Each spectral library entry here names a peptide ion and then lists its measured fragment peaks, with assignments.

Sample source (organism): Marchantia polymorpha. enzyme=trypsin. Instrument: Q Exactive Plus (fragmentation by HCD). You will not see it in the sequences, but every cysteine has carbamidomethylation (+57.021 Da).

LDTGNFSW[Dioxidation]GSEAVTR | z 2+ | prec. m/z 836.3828
BEGIN PEAKS
* 113.830|7
* 120.081|10 "imm(F)"
* 129.102|23
* 136.075|14
* 147.112|7
* 171.113|6 "int. AV"
* 175.119|27 "y1"
* 201.123|10 "a2"
* 229.118|22 "b2"
* 244.165|7
* 273.117|17 "int. TGN"
* 276.166|27 "y2"
* 330.164|7 "b3"
* 375.234|15 "y3"
* 392.191|7
* 420.185|6 "int. TGNF"
* 446.270|13 "y4"
* 456.206|7
* 466.191|7
* 484.204|20 "b5-NH3"
* 501.230|7 "b5"
* 575.307|9 "y5"
* 603.274|9
* 648.295|7 "b6"
* 662.341|10 "y6"
* 713.813|8 "y13-NH3++"
* 719.367|42 "y7"
* 722.326|16 "y13++"
* 818.387|6
* 827.384|9 "parent-H2O++"
* 827.872|9 "parent-NH3++"
* 920.405|7 "y8-NH3"
* 937.438|34 "y8"
* 1006.453|10 "y9-H2O"
* 1024.263|6
* 1024.466|100 "y9"
* 1171.537|46 "y10"
* 1285.585|16 "y11"
* 1342.599|20 "y12"
* 1443.630|9
END PEAKS
ID confidence: 0.90